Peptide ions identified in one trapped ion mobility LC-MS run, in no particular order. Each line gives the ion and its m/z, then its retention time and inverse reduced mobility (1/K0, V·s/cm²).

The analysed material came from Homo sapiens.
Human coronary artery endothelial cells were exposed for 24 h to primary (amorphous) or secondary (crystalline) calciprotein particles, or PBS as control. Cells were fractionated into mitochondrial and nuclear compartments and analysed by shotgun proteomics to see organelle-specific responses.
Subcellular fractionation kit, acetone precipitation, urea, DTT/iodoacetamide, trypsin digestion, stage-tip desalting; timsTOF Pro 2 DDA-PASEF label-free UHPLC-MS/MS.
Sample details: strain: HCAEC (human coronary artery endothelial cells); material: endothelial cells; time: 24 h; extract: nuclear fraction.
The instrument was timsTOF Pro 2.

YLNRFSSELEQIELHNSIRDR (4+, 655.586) RT 30.9 min; 1/K0 = 0.884
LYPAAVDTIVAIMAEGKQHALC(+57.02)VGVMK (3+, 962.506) RT 50.6 min; 1/K0 = 1.199
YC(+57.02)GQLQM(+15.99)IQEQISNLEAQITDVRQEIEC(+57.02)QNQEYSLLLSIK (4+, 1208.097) RT 53.6 min; 1/K0 = 1.012
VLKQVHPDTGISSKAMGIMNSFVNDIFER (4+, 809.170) RT 48.2 min; 1/K0 = 0.913
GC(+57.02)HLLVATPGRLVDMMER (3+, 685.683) RT 35.0 min; 1/K0 = 0.886
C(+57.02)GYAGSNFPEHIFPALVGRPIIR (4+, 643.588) RT 42.1 min; 1/K0 = 0.925
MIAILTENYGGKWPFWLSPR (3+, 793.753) RT 50.4 min; 1/K0 = 1.029
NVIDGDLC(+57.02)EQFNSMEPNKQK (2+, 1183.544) RT 30.3 min; 1/K0 = 1.248
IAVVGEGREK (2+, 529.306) RT 8.4 min; 1/K0 = 0.905
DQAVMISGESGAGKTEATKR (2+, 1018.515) RT 10.3 min; 1/K0 = 1.235
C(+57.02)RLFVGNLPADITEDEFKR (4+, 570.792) RT 36.1 min; 1/K0 = 0.884
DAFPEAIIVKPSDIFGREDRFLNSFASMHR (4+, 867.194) RT 49.1 min; 1/K0 = 1.076
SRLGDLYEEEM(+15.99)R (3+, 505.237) RT 16.8 min; 1/K0 = 0.772
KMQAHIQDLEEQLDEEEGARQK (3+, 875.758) RT 22.2 min; 1/K0 = 1.054
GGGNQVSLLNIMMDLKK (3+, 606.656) RT 44.8 min; 1/K0 = 0.846
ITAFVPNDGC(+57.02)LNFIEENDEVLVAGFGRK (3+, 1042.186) RT 49.9 min; 1/K0 = 1.165
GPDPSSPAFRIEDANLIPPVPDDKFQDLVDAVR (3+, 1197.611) RT 49.0 min; 1/K0 = 1.194
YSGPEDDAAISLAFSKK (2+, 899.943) RT 28.6 min; 1/K0 = 1.117
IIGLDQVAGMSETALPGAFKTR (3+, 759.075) RT 44.8 min; 1/K0 = 0.932
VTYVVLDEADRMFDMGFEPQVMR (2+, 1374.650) RT 50.5 min; 1/K0 = 1.379
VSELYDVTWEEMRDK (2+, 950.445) RT 31.8 min; 1/K0 = 1.181
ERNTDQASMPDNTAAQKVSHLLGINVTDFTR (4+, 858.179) RT 41.7 min; 1/K0 = 1.029
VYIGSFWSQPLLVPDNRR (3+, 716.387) RT 44.4 min; 1/K0 = 0.975
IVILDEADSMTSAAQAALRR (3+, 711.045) RT 43.3 min; 1/K0 = 0.989
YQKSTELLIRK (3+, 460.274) RT 10.1 min; 1/K0 = 0.771
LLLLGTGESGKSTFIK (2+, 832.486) RT 32.5 min; 1/K0 = 1.174
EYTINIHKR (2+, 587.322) RT 9.1 min; 1/K0 = 0.924
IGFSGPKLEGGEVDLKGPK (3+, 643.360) RT 26.0 min; 1/K0 = 0.955
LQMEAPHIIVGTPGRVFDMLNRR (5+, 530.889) RT 41.4 min; 1/K0 = 0.844
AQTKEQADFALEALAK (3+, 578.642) RT 26.3 min; 1/K0 = 0.872
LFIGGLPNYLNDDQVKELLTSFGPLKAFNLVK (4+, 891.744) RT 53.5 min; 1/K0 = 0.977
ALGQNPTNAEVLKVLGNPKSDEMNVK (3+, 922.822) RT 31.5 min; 1/K0 = 1.091
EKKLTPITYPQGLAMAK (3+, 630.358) RT 24.8 min; 1/K0 = 0.869
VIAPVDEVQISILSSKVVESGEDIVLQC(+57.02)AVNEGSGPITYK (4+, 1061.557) RT 52.2 min; 1/K0 = 1.231
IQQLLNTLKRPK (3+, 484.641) RT 16.2 min; 1/K0 = 0.761
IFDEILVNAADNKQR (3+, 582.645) RT 30.5 min; 1/K0 = 0.878
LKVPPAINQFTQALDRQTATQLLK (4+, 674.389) RT 44.3 min; 1/K0 = 0.897
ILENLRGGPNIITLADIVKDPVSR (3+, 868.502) RT 45.9 min; 1/K0 = 1.099
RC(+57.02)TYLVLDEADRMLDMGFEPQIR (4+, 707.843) RT 46.8 min; 1/K0 = 0.934
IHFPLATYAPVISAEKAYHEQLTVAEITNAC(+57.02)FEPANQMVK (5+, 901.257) RT 47.4 min; 1/K0 = 1.081
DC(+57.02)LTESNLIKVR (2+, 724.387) RT 24.0 min; 1/K0 = 1.048
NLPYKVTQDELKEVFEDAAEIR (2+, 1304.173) RT 45.1 min; 1/K0 = 1.320
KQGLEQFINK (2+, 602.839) RT 16.2 min; 1/K0 = 0.910
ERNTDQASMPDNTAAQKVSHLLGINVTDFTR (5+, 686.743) RT 41.7 min; 1/K0 = 0.927
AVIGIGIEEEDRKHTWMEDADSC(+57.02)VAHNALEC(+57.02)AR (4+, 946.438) RT 33.0 min; 1/K0 = 1.093
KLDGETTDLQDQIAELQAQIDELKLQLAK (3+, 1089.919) RT 51.4 min; 1/K0 = 1.144
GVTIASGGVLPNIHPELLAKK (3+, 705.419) RT 35.4 min; 1/K0 = 0.946
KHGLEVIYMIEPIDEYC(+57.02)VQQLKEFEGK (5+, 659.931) RT 45.2 min; 1/K0 = 0.909
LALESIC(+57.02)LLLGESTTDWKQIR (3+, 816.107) RT 50.5 min; 1/K0 = 1.071
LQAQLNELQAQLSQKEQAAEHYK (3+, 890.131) RT 30.8 min; 1/K0 = 1.125
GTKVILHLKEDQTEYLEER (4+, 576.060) RT 20.6 min; 1/K0 = 0.843
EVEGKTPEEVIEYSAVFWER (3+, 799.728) RT 45.4 min; 1/K0 = 1.026
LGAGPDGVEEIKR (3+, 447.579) RT 14.1 min; 1/K0 = 0.747
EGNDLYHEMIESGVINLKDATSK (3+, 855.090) RT 41.0 min; 1/K0 = 1.072
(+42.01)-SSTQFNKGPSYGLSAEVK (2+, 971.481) RT 25.3 min; 1/K0 = 1.139
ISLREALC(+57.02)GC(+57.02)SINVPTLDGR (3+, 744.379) RT 40.3 min; 1/K0 = 0.881
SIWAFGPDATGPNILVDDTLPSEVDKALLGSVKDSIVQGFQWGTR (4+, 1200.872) RT 53.5 min; 1/K0 = 1.171
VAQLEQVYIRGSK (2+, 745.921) RT 17.8 min; 1/K0 = 1.038
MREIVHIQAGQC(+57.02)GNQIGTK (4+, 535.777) RT 16.3 min; 1/K0 = 0.853
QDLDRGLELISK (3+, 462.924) RT 25.8 min; 1/K0 = 0.756
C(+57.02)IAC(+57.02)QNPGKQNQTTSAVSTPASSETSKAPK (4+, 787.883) RT 11.5 min; 1/K0 = 1.010
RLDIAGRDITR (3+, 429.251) RT 13.6 min; 1/K0 = 0.760
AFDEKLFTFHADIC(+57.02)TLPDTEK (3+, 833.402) RT 40.0 min; 1/K0 = 0.982
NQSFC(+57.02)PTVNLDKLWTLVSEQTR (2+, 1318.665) RT 50.4 min; 1/K0 = 1.308
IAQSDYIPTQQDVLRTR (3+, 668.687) RT 25.5 min; 1/K0 = 0.880
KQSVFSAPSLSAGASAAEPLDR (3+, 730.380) RT 29.4 min; 1/K0 = 1.014